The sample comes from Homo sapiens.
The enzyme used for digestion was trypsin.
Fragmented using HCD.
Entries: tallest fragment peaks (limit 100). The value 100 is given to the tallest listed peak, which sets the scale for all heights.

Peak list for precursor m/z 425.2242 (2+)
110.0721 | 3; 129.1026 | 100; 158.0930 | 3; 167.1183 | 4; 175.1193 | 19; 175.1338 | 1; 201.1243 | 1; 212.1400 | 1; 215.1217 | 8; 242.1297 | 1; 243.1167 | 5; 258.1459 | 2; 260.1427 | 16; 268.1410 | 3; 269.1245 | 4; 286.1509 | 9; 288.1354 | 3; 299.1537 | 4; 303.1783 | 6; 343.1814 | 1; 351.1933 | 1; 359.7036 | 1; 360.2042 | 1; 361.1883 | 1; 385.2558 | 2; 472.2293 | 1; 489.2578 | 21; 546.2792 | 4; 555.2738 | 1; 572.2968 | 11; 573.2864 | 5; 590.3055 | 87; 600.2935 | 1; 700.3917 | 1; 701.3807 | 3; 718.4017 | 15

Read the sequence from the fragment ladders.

The precursor at m/z 425.2242 with charge 2+ has a neutral mass of 848.434 Da.

The y-ion series, read from the C-terminus, with a start of 19.018 (water plus a proton):
y1 175.1193: +156.1015 = R
y2 303.1783: +128.0590 = Q
y3 489.2578: +186.0795 = W
y4 590.3055: +101.0477 = T
y5 718.4017: +128.0962 = K
Step from the last y ion to MH+: 131.04 = M

Here is the b series, read from the N-terminus and starting from a proton (1.007):
b2 260.1427: +259.1354 = perhaps K + M (order unknown)
b3 361.1883: +101.0456 = T
MH+ minus water minus the last b ion: 470.24 = a stretch that the mass alone does not identify

Peptide: MKTWQR | calculated mass: 848.433 Da.

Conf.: 0.99
Fragment assignments:
ion	m/z
y1-NH3	158.0930
y1	175.1193
b2-H2O	242.1297
b2-NH3	243.1167
b2	260.1427
y2-NH3	286.1509
int. TW	288.1354
y2	303.1783
b3-H2O	343.1814
y5-NH3²⁺	351.1933
y5²⁺	359.7036
b3	361.1883
y3-NH3	472.2293
y3	489.2578
y4-H2O	572.2968
y4	590.3055
y5-H2O	700.3917
y5-NH3	701.3807
y5	718.4017